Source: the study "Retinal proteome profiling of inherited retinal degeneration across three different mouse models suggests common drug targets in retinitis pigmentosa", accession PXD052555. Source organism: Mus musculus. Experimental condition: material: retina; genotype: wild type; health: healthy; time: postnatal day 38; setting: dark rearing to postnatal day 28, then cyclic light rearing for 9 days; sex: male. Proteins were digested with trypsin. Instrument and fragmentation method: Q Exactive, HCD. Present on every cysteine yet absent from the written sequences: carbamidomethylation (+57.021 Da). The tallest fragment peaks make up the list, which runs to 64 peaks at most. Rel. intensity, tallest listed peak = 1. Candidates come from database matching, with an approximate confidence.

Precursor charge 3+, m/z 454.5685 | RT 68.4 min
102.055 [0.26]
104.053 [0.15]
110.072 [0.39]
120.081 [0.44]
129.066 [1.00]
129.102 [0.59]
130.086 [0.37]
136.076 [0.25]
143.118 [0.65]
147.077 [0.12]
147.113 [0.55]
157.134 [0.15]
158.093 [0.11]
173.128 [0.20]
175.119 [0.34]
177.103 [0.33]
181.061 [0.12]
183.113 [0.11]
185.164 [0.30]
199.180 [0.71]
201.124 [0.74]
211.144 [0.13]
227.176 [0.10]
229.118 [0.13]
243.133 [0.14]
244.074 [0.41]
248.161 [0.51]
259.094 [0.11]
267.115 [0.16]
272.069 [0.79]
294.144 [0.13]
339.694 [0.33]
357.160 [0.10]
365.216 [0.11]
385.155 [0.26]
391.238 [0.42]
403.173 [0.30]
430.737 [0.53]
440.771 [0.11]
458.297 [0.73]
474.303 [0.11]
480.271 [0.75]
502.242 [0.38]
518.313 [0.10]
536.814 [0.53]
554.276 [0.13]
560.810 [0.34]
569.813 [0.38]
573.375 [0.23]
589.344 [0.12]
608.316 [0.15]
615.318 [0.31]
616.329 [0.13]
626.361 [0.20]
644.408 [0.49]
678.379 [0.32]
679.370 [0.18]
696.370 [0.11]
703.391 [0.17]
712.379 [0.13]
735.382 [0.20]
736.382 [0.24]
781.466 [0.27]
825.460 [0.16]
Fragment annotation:
147.113  y(1)
248.161  y(2)
458.297  y(4)
365.216  y(6)++
430.737  y(7)++
480.271  y(8)++
536.814  y(9)++
129.102  y(1)-H2O
130.086  y(1)-NH3
608.316  y(10)-NH3++
272.069  b(2)-H2O
385.155  b(3)-H2O
102.055  a(1)
403.173  int. MRD
502.242  int. VMRD
104.053  Imm-M
Best match: ECLVMRDPLTK, 0.99
Mods: only the fixed ones
Elemental formula: C57H100N16O18S2
Error: -0.5 ppm
Share of listed intensity explained: 36%
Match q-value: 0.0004
From protein: RNA-binding protein Musashi homolog 1 (Msi1, Q61474)
Location: 48-58
Organism: Mus musculus
Measured neutral mass: 1360.684 Da
Order not fixed by the main ion series: E1-C2, R6-D7, P8-L9